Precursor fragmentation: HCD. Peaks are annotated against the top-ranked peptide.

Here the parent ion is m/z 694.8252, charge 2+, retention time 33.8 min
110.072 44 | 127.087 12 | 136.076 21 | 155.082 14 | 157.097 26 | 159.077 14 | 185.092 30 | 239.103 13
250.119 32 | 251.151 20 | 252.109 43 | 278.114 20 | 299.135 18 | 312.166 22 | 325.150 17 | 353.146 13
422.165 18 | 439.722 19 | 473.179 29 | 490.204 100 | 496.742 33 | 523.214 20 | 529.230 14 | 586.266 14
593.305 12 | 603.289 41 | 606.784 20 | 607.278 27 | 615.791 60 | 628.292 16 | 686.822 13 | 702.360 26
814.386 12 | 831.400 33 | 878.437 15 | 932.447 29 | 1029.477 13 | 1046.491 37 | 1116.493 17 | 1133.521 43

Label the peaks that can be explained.
110.072 imm H, 127.087 GP-CO internal, 136.076 imm Y, 155.082 GP internal, 157.097 PS-CO internal, 159.077 b2, 185.092 PS internal, 239.103 y2, 250.119 NY-CO internal, 251.151 IH internal, 252.109 HN internal, 278.114 NY internal, 299.135 PSN internal, 325.150 b4-H2O, 353.146 y3, 473.179 y4-NH3, 490.204 y4, 586.266 y5-NH3, 603.289 y5, 606.784 y11-H2O^2, 607.278 y11-NH3^2, 615.791 y11^2, 628.292 PSNTEV internal, 702.360 y6, 831.400 y7, 932.447 y8, 1046.491 y9, 1116.493 y10-NH3, 1133.521 y10

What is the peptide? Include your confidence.
TGPSNTEVIHNYG
Confidence in the match: 99%

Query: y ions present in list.
y2, y3, y4, y5, y6, y7, y8, y9, y10 and y11.

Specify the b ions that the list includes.
b2.